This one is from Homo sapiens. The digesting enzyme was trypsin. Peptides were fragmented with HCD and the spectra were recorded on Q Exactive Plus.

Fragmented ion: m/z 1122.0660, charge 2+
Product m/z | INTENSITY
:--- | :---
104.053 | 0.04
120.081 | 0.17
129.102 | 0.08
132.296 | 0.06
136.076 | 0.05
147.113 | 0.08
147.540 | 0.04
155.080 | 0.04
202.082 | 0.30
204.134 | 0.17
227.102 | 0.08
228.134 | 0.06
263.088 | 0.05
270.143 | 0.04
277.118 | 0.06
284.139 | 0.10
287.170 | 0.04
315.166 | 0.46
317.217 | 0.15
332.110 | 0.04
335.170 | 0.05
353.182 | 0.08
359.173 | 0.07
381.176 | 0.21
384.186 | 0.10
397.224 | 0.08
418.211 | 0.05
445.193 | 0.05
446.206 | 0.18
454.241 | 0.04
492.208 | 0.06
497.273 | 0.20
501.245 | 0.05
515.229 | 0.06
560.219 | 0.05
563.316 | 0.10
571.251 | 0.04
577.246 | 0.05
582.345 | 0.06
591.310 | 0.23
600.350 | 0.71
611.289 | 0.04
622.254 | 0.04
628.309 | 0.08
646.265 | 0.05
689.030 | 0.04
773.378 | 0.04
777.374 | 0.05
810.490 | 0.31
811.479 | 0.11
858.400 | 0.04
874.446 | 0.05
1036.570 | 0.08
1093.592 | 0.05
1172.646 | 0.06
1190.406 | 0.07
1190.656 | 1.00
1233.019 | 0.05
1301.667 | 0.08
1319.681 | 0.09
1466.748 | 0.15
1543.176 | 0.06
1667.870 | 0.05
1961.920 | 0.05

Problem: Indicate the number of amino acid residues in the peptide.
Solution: It has 20 residues.

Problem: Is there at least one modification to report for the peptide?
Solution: No, none.

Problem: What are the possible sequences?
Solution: SNLMMSLFEPGPEPLPWLGK
Assignment confidence: 99%
Competing matches: n/a

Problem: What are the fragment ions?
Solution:
* 1190.66 = y11
* 600.35 = y5
* 315.17 = b3
* 810.49 = y7
* 202.08 = b2
* 591.31 = int(PGPEPL)
* 381.18 = int(EPGP)
* 446.21 = b4
* 120.08 = imm(F)
* 204.13 = y2
* 1466.75 = y13
* 317.22 = y3
* 284.14 = int(PW)
* 1319.68 = y12
* 397.22 = int(LPW)
* 129.10 = y1-H2O
* 1036.57 = y9
* 227.10 = int(EP)
* 147.11 = y1
* 359.17 = int(NLM)
* 228.13 = int(NL)
* 277.12 = int(FE)
* 1172.65 = y11-H2O
* 577.25 = b5
* 1093.59 = y10
* 646.27 = b6-H2O
* 263.09 = int(MM)
* 560.22 = b5-NH3
* 418.21 = a4
* 104.05 = imm(M)
* 287.17 = a3
* 454.24 = int(PWLG)
* 155.08 = int(PG)